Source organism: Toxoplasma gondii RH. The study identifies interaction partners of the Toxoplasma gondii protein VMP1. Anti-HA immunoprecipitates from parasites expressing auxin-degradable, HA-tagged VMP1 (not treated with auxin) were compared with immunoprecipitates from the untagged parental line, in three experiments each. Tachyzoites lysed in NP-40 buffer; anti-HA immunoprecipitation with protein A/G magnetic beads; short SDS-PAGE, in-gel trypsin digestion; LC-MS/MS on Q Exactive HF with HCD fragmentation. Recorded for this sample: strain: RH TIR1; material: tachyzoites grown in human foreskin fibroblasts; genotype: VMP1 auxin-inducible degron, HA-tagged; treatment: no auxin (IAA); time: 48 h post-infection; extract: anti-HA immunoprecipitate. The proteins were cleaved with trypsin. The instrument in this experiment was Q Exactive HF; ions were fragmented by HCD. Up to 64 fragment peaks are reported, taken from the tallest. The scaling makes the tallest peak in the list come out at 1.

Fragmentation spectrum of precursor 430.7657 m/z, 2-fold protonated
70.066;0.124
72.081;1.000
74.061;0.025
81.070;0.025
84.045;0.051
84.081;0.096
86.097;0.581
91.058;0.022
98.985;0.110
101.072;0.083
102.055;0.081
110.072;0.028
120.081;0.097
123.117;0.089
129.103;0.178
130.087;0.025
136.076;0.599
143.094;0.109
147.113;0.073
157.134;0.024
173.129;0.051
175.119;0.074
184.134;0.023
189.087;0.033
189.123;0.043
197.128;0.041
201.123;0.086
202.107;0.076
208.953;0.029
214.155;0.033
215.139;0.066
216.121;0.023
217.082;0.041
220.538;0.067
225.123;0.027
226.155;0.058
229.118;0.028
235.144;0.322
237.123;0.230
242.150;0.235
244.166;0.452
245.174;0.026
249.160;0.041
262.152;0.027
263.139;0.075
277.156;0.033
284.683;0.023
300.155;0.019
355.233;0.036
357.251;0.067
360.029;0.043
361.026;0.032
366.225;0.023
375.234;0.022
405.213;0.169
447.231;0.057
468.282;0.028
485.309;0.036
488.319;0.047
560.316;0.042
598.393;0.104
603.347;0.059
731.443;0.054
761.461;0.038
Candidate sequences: {"VYIQIPK": "secure"}
Modified residues: none | Monoisotopic mass: 859.5167 Da | Error: +0.1 ppm | Share of listed intensity explained: 69% | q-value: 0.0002 | Observed mass: 859.517 Da | Residues the ladder does not order: none
Ion assignments:
70.066;0.124 <Imm-P>
72.081;1.000 <Imm-V>
74.061;0.025 <unassigned>
81.070;0.025 <unassigned>
84.045;0.051 <Imm-Q-17>
84.081;0.096 <Imm-K-17>
86.097;0.581 <Imm-L/I>
91.058;0.022 <unassigned>
98.985;0.110 <unassigned>
101.072;0.083 <Imm-Q>
102.055;0.081 <unassigned>
110.072;0.028 <unassigned>
120.081;0.097 <unassigned>
123.117;0.089 <unassigned>
129.103;0.178 <y1-18>
130.087;0.025 <y1-17>
136.076;0.599 <Imm-Y>
143.094;0.109 <unassigned>
147.113;0.073 <y1>
157.134;0.024 <unassigned>
173.129;0.051 <unassigned>
175.119;0.074 <unassigned>
184.134;0.023 <unassigned>
189.087;0.033 <unassigned>
189.123;0.043 <unassigned>
197.128;0.041 <unassigned>
201.123;0.086 <unassigned>
202.107;0.076 <unassigned>
208.953;0.029 <unassigned>
214.155;0.033 <int. IQ-28>
215.139;0.066 <unassigned>
216.121;0.023 <unassigned>
217.082;0.041 <unassigned>
220.538;0.067 <unassigned>
225.123;0.027 <unassigned>
226.155;0.058 <y2-18>
229.118;0.028 <unassigned>
235.144;0.322 <a2>
237.123;0.230 <unassigned>
242.150;0.235 <int. IQ>
244.166;0.452 <y2>
245.174;0.026 <unassigned>
249.160;0.041 <int. YI-28>
262.152;0.027 <unassigned>
263.139;0.075 <b2>
277.156;0.033 <int. YI>
284.683;0.023 <unassigned>
300.155;0.019 <unassigned>
355.233;0.036 <int. IQI>
357.251;0.067 <y3>
360.029;0.043 <unassigned>
361.026;0.032 <unassigned>
366.225;0.023 <unassigned>
375.234;0.022 <unassigned>
405.213;0.169 <int. YIQ>
447.231;0.057 <unassigned>
468.282;0.028 <y4-17>
485.309;0.036 <y4>
488.319;0.047 <unassigned>
560.316;0.042 <unassigned>
598.393;0.104 <y5>
603.347;0.059 <unassigned>
731.443;0.054 <unassigned>
761.461;0.038 <y6>